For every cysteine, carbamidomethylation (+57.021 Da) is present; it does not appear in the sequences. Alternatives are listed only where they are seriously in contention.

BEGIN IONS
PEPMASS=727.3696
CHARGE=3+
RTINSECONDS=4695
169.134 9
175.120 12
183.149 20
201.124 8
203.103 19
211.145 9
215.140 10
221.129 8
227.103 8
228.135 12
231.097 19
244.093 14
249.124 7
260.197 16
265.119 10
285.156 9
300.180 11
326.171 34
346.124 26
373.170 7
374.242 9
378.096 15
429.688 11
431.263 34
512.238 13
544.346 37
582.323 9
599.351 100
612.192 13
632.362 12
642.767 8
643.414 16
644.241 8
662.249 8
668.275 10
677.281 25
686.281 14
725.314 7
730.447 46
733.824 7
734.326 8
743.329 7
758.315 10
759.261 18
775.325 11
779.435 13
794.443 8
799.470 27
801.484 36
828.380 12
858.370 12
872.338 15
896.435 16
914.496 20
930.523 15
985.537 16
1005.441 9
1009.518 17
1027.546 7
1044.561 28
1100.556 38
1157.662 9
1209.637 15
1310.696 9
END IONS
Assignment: TEDMANLTFLNEASVLGNLK
Est. probability: 99%
Lower-ranked matches: none found
Calculated mass: 2179.0831 Da | Error: +1.8 ppm | Matched intensity: 37% | Backbone bonds with an ion: 14 of 19 | Precursor neutral mass: 2179.087 Da | Residues the ladder does not order: T1-E2, M4-N6, T8-F9, L19-K20
Identified fragments: 203.103 a2 | 231.097 b2 | 260.197 y2 | 285.156 int(LGN) | 346.124 b3 | 374.242 y3 | 431.263 y4 | 544.346 y5 | 643.414 y6 | 644.241 b6-H2O | 662.249 b6 | 730.447 y7 | 758.315 b7-NH3 | 775.325 b7 | 801.484 y8 | 858.370 b8-H2O | 930.523 y9 | 1005.441 b9-H2O | 1027.546 y10-NH3 | 1044.561 y10 | 1157.662 y11
Likely interfering peptide: DM[Oxidation]DYAFLPIDADSIPEVVR [z=3] - 175.120 y1 | 378.096 b3 | 599.351 y5 | 759.261 b6 | 799.470 y7 | 914.496 y8 | 985.537 y9 | 1100.556 y10 | 1310.696 y12

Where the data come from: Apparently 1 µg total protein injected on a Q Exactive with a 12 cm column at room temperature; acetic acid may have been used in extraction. Digestion was done with trypsin. The spectra were recorded with HCD fragmentation.